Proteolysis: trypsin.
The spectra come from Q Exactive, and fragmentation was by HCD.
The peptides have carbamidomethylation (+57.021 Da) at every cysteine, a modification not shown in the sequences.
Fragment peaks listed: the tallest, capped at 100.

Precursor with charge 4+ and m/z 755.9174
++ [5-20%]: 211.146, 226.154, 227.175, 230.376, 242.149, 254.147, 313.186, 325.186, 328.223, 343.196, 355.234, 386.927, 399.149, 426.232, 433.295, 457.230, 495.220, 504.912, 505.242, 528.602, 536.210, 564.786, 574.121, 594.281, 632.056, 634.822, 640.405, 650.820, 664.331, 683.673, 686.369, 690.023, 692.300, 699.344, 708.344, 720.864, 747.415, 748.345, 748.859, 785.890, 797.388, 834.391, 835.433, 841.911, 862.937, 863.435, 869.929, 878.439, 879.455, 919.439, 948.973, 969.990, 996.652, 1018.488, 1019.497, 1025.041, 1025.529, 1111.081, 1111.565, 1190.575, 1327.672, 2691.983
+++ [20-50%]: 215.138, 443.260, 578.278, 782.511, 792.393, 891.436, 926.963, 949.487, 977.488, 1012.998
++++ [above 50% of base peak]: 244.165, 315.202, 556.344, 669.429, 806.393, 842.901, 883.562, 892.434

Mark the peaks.
244.165 [y2+ +PK], 315.202 [y3+ +A], 443.260 [y4+ +Q], 556.344 [y5+ +L], 669.429 [y6+ +L], 782.511 [y7+ +L], 883.562 [y8+ +T], 996.652 [y9+ +I], 1190.575 [b12+], 720.864 [b14++ +HL], 842.901 [b16++ +ED], 892.434 [b17++ +V], 948.973 [b18++ +I], 977.488 [b19++ +G], 1012.998 [b20++ +A], 226.154 [y2-H2O+], 426.232 [y4-NH3+], 834.391 [b16-NH3++], 1111.565 [b22-NH3++], 242.149 [a3+], 215.138 [internal-IT], 227.175 [internal-LL], 313.186 [internal-LQA], 328.223 [internal-ITL], 343.196 [internal-GAIT], 355.234 [internal-LLQ], 399.149 [internal-PDGE], 457.230 [internal-LEDV], 495.220 [internal-HLED], 536.210 [internal-PDGEH]

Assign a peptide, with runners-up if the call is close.
TAPDGEHGVNLVHLEDVIGAITLLLQAPK
P(correct): 99%

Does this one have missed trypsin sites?
Count: 0.

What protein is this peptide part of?
Protein YeeZ (yeeZ, P0AD13), residues 177 to 205.

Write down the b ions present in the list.
b12, b14, b16, b17, b18, b19 and b20.